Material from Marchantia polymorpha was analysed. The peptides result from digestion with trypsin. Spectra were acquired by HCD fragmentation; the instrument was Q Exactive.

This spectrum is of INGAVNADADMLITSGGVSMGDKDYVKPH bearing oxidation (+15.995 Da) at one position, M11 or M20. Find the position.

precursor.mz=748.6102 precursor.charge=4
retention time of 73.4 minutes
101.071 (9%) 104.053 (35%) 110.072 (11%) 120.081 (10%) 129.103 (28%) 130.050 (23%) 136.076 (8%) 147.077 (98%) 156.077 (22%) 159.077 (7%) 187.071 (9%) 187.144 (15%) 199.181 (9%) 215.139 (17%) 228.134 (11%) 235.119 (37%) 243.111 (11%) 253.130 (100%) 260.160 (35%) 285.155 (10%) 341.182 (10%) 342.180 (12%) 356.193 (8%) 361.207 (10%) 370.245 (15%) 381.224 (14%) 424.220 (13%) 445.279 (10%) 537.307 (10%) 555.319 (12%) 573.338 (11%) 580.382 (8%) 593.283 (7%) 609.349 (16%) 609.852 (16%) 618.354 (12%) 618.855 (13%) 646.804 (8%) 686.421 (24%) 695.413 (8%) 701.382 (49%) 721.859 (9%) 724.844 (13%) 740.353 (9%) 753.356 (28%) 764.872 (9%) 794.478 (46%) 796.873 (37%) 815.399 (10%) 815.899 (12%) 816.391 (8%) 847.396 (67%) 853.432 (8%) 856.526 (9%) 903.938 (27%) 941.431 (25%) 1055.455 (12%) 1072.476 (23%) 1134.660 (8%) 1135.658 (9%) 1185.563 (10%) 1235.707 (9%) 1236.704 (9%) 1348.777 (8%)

Localization to M20 is in line with y14^2 at 753.356, y15^2 at 796.873 and y16^2 at 847.396; localization to M11 is not. Modification site M20, peptide INGAVNADADMLITSGGVSM[+15.9949]GDKDYVKPH.

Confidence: 99%
Matched peaks:
  156.077 y1
  253.130 y2
  381.224 y3
  646.804 y11^2
  724.844 y13^2
  753.356 y14^2
  796.873 y15^2
  847.396 y16^2
  903.938 y17^2
  228.134 b2
  285.155 b3
  356.193 b4
  941.431 b10
  1072.476 b11
  1185.563 b12
  235.119 y2-18
  764.872 y15-64^2
  815.399 y16-64^2
  1055.455 b11-17
  243.111 internal NGA
  342.180 internal NGAV
  104.053 immonium M
  110.072 immonium H
  136.076 immonium Y
  815.899 y16-64^2 iso1